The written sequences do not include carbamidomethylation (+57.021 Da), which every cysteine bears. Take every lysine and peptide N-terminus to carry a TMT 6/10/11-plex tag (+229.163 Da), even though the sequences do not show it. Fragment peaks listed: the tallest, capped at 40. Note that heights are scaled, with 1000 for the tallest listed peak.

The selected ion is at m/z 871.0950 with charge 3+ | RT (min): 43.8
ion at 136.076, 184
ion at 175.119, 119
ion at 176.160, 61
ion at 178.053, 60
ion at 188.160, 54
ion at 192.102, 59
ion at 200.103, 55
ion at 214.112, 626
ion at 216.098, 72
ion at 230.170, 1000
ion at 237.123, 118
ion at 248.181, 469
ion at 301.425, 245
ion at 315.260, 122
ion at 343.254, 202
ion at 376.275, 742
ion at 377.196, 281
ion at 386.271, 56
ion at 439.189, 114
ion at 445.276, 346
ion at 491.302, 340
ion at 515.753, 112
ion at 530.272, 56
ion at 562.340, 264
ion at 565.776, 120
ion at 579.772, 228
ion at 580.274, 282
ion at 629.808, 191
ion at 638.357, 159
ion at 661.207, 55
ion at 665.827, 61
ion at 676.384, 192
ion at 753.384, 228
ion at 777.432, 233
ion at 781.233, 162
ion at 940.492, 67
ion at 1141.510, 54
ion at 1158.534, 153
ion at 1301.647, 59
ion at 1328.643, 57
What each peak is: {"230.170": "cleaved tag", "376.275": "y1", "491.302": "y2", "580.274": "b7²⁺ iso1", "377.196": "b4²⁺", "562.340": "y3", "777.432": "y5", "753.384": "b4", "579.772": "b7²⁺", "676.384": "y4", "136.076": "Imm-Y", "638.357": "b3", "1158.534": "b7", "216.098": "int NT", "940.492": "y6", "1328.643": "b9", "386.271": "b1", "200.103": "int AQ", "1141.510": "b7-NH3"}
ID: RHDDFEEVAQNTYTNADK
How sure: 90%
Formula: C106[13C]8H173N29[15N]2O39
Calculated monoisotopic mass: 2610.2716 Da
Observed mass: 2610.263 Da

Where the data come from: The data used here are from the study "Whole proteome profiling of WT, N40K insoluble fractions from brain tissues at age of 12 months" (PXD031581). The sample was taken from Mus musculus. Insoluble proteome of hippocampus from 12-month-old wild-type and N40K transgenic mice (splicing-related Alzheimer's disease model) was profiled to find protein changes in insoluble fractions. Samples were TMT-multiplexed and fractionated by basic pH reverse-phase chromatography before LC-MS/MS. Sample details: run type: fraction series; material: hippocampus; time: 12 months of age; extract: RIPA-insoluble fraction (8 M urea, 2% SDS); tmt mix: wild type and N40K transgenic; fraction: 25. The proteins underwent trypsin digestion. Data were collected with HCD fragmentation on Q Exactive HF.